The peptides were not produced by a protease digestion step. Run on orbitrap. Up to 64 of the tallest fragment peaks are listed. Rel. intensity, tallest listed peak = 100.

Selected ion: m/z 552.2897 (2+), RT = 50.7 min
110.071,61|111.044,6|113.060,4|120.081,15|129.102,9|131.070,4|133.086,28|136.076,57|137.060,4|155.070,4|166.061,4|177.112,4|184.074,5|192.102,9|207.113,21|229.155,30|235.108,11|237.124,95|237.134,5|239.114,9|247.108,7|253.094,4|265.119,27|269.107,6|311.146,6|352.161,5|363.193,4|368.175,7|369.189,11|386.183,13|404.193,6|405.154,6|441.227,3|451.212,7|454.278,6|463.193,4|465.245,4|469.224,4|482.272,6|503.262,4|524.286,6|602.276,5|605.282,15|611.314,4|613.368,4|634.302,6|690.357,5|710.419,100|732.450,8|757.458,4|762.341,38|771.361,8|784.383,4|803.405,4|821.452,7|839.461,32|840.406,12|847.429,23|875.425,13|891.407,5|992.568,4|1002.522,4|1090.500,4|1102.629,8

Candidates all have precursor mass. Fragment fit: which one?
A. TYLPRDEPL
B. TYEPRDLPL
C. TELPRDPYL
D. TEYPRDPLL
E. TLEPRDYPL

Choice B (TYEPRDLPL). b and y ions with a match: 5 for A, 8 for B, 2 for C, 4 for D and 4 for E.

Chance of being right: 99%
Assigned peaks: y6 710.419; a2 237.124; Y immonium 136.076; b6 762.341; y7 839.461; y2 229.155; b2 265.119; a7 847.429; b7 875.425; internal-PRD 369.189; b2-H2O 247.108; y7-H2O 821.452; internal-PRDL 482.272; y8 1002.522; y5 613.368
Looks chimeric with: AYVHMVTHF [z=2] - b2 235.108; y3 404.193; y4 503.262; b5 602.276; y5 634.302; y6 771.361